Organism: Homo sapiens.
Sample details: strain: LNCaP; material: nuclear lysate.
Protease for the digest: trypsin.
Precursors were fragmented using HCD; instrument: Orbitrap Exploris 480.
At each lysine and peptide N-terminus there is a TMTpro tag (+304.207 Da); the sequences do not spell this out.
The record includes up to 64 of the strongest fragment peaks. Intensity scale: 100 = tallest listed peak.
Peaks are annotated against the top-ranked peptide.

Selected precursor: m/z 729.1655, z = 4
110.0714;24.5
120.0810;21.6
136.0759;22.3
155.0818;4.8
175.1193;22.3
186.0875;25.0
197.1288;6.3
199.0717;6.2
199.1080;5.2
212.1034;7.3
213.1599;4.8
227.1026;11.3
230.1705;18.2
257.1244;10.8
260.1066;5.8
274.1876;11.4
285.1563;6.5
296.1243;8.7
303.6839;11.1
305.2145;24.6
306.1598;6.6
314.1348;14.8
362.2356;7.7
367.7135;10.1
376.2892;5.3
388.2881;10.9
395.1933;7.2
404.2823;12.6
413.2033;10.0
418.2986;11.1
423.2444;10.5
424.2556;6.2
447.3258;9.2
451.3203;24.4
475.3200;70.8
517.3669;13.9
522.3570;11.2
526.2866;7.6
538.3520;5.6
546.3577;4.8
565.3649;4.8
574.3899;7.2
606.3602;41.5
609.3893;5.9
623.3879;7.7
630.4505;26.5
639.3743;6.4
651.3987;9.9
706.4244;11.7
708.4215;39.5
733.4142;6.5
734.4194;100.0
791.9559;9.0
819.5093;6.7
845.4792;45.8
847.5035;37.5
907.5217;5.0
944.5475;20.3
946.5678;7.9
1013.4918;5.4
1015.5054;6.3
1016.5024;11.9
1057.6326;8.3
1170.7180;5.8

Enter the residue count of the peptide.
Number of residues: 22.

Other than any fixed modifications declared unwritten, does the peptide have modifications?
No.

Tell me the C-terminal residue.
It is lysine (K).

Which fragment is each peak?
y1 +K 451.3203, y2 +A 522.3570, y3 +E 651.3987, y4 +G 708.4215, y5 +H 845.4792, y5^2 423.2444, y6 +V 944.5475, y7 +L 1057.6326, y8 +L 1170.7180, y12^2 791.9559, b1 +G 362.2356, b2 +I 475.3200, b3 +M 606.3602, b4 +Q 734.4194, b5 +L 847.5035, b6 +V 946.5678, a2 447.3258, a4 706.4244, a5 819.5093, internal GQ 186.0875, internal EP-CO 199.1080, internal LV 213.1599, internal EP 227.1026, internal GQA 257.1244, internal MQ 260.1066, internal VGQ 285.1563, internal PES-H2O 296.1243, internal PES 314.1348, internal PESV 413.2033, internal PESVL 526.2866, internal PESVLL 639.3743, imm(H) 110.0714, intact tag 305.2145

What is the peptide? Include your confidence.
GIMQLVGQAEPESVLLVHGEAK (prob. 99%)

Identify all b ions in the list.
b1, b2, b3, b4, b5 and b6.

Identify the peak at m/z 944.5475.
That peak, m/z 944.5475, is y6: the last 6 residues (VHGEAK), charge 1+.